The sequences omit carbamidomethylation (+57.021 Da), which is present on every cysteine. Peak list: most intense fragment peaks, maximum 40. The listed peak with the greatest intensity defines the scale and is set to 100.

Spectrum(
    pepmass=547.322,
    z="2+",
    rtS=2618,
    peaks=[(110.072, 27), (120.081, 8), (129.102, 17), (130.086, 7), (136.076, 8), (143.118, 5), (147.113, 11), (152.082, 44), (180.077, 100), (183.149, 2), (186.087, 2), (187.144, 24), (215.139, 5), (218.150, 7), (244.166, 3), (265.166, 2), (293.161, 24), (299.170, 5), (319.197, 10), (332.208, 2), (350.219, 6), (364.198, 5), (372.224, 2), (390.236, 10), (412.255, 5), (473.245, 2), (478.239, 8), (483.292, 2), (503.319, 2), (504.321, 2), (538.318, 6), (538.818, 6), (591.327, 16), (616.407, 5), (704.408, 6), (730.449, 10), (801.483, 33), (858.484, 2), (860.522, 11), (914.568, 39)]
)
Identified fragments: imm(H) 110.072, y1-18 129.102, y1-17 130.086, y1 147.113, a1 152.082, b1 180.077, internal AN 186.087, y2 218.150, a2 265.166, b2 293.161, internal IAN 299.170, y3 319.197, b3 364.198, y4-18 372.224, y4 390.236, internal IANL 412.255, b4 478.239, y5 503.319, prec-18^2 538.318, prec-18^2 M+1 538.818, b5 591.327, y6 616.407, b6 704.408, y7 730.449, y8 801.483, b8-18 858.484, y9 914.568
Call: (+42.01)-HIANLLATAK
Reliability: confident
Modified residues: acetylation on the N-terminus; Molecular formula: C49H84N14O14; Monoisotopic mass: 1092.6291 Da

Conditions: The sample was taken from Homo sapiens. Proteins were proteolysed with trypsin. Tandem mass spectra were obtained by HCD.